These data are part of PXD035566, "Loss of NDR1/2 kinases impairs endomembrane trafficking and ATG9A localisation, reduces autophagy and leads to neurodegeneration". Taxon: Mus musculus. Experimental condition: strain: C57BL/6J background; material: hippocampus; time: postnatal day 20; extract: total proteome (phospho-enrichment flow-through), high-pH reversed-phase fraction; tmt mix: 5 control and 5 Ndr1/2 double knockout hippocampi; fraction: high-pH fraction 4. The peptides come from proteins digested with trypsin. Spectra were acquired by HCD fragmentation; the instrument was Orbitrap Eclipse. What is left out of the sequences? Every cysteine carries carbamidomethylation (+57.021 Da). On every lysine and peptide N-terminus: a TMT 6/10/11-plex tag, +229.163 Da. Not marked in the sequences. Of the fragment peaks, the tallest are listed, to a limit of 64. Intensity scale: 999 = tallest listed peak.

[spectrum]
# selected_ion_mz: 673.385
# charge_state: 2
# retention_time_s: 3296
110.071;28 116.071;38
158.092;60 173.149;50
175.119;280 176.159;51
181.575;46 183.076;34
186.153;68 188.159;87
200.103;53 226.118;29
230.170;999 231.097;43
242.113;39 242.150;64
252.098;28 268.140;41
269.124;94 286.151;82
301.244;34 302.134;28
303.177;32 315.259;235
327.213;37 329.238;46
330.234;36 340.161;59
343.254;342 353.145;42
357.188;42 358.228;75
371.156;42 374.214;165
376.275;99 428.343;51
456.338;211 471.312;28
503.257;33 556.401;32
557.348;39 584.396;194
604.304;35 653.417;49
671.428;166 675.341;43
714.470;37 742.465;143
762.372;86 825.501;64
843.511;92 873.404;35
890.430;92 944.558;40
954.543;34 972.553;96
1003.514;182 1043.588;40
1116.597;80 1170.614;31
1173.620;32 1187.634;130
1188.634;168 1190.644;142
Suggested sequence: LLQSATEAQR
Match confidence: confident, 99%
Molecular formula: C54[13C]4H101N16[15N]O19
Calculated mass: 1344.7564 Da
Matched intensity: 70%
Backbone bonds with an ion: 9 of 9
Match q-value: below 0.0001
Protein: BMP/retinoic acid-inducible neural-specific protein 1 (Brinp1, Q920P3)
Location: 344-353
Organism: Mus musculus
Measured neutral mass: 1344.755 Da
Order not shown by the fragments: none
Matched peaks:
- 175.12: y1
- 303.18: y2
- 374.21: y3
- 503.26: y4
- 604.30: y5
- 675.34: y6
- 762.37: y7
- 890.43: y8
- 1003.51: y9
- 343.25: b1
- 456.34: b2
- 584.40: b3
- 671.43: b4
- 742.47: b5
- 843.51: b6
- 972.55: b7
- 1043.59: b8
- 158.09: y1-NH3
- 286.15: y2-NH3
- 357.19: y3-NH3
- 873.40: y8-NH3
- 653.42: b4-H2O
- 825.50: b6-H2O
- 954.54: b7-H2O
- 315.26: a1
- 428.34: a2
- 556.40: a3
- 714.47: a5
- 944.56: a7
- 200.10: internal AQ
- 231.10: internal TE
- 242.15: internal LQ
- 302.13: internal ATE
- 230.17: tag ion